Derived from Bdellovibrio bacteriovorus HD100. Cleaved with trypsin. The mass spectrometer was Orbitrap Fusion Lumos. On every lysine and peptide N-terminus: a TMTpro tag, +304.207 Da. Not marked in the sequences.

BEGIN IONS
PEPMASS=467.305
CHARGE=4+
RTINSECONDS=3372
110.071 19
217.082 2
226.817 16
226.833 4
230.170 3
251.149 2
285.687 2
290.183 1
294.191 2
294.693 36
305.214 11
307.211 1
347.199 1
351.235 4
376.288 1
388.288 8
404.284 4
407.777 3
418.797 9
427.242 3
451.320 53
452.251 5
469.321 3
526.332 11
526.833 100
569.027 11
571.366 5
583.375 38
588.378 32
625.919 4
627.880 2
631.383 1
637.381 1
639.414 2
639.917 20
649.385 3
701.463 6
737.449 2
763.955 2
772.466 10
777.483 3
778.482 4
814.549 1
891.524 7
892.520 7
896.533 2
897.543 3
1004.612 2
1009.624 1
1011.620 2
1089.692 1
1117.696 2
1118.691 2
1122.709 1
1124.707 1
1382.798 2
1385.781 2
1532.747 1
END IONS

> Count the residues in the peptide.
Length: 8 residues.

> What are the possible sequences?
VKTDILHK (confidence 0.99)

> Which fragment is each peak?
Imm-H at 110.071 | int(TD) at 217.082 | int(LH) at 251.149 | y2++ at 294.693 | intact tag at 305.214 | y3++ at 351.235 | a1 at 376.288 | b1 at 404.284 | y4++ at 407.777 | b2++ at 418.797 | y1 at 451.320 | b3++ at 469.321 | b4++ at 526.833 | b5++ at 583.375 | y2 at 588.378 | b6++ at 639.917 | int(KTD) at 649.385 | y3 at 701.463 | y4 at 814.549

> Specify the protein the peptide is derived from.
Elongation factor G 1 (fusA1, Q6MJ13), residues 690 to 697.